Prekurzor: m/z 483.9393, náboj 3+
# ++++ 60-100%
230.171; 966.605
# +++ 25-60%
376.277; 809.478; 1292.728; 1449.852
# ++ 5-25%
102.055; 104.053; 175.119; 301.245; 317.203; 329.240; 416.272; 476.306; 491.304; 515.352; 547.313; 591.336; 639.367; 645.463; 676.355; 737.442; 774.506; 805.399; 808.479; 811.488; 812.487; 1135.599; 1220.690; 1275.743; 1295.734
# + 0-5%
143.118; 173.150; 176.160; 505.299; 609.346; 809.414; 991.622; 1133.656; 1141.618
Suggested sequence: [Acetyl]-MEGVEEK[TMT6plex]K[TMT6plex] (prob. 90%)
Chemical formula: C57[13C]8H110N12[15N]2O20S
Calculated mass: 1448.7951 Da
Error: +0.7 ppm
Intensity explained: 19%
Backbone bonds with an ion: 2 of 7
Protein: Large ribosomal subunit protein uL30 (RPL7, P18124)
Species: Homo sapiens
Peak annotations: y1 +K[TMT6plex] = 376.277; y4 +EEK[TMT6plex] = 991.622; E immonium = 102.055; M immonium = 104.053; whole tag = 230.171

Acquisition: Sample source (organism): Homo sapiens. Experimental condition: strain: iPSC line with NKX2-1 GFP and SFTPC tdTomato reporters; material: iPSC-derived alveolar epithelial type 2 cells; genotype: doxycycline-inducible KRAS G12D in AAVS1; extract: whole proteome; tmt mix: doxycycline vs vehicle. Enzyme: trypsin. MS instrument: Q Exactive HF-X. Fragment peaks have been charge-reduced to 1+ wherever their charge could be determined.